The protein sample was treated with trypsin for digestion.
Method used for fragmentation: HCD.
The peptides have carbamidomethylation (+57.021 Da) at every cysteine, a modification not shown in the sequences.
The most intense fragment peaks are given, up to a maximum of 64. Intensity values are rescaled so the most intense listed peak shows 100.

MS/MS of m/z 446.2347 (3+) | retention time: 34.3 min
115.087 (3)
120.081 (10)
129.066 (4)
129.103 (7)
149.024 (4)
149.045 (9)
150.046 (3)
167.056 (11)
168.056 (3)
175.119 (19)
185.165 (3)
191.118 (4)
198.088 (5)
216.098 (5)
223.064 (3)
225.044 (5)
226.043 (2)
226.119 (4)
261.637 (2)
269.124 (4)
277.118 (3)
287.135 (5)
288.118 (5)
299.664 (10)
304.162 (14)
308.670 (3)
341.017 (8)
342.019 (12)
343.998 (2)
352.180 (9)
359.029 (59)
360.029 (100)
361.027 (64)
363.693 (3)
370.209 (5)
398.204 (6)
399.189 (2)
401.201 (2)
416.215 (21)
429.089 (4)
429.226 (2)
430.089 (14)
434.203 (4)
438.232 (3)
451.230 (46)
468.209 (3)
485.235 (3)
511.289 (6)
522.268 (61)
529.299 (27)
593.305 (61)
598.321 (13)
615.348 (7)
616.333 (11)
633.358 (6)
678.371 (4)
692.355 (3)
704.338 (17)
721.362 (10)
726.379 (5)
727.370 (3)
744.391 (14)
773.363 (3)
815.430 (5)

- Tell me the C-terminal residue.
  Arginine (R).

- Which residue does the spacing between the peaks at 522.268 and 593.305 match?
  The distance between the peaks is 71.037, which fits the residue mass of alanine (A), 71.037.

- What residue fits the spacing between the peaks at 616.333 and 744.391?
  The peaks are 128.058 apart, matching glutamine (Q) with residue mass 128.059.

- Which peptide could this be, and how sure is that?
  KTADLSQAAFER - near certain

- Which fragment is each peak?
  120.081 is immonium F, 175.119 is y1, 198.088 is internal SQ-H2O, 216.098 is internal SQ, 226.119 is y3^2, 261.637 is y4^2, 277.118 is internal FE, 287.135 is y2-NH3, 288.118 is internal TAD, 299.664 is b6-H2O^2, 304.162 is y2, 308.670 is b6^2, 352.180 is y6-H2O^2, 363.693 is b7-H2O^2, 398.204 is b4-H2O, 399.189 is b4-NH3, 401.201 is internal TADL, 416.215 is b4, 434.203 is y3-NH3, 451.230 is y3, 511.289 is b5-H2O, 522.268 is y4, 529.299 is b5, 593.305 is y5, 598.321 is b6-H2O, 616.333 is b6, 704.338 is y6-NH3, 721.362 is y6, 726.379 is b7-H2O, 727.370 is b7-NH3, 744.391 is b7, 815.430 is b8

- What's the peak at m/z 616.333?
  m/z: 616.333 | Ion: b6 | Description: the first 6 residues (KTADLS), charge 1+

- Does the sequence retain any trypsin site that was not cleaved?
  1, after K1.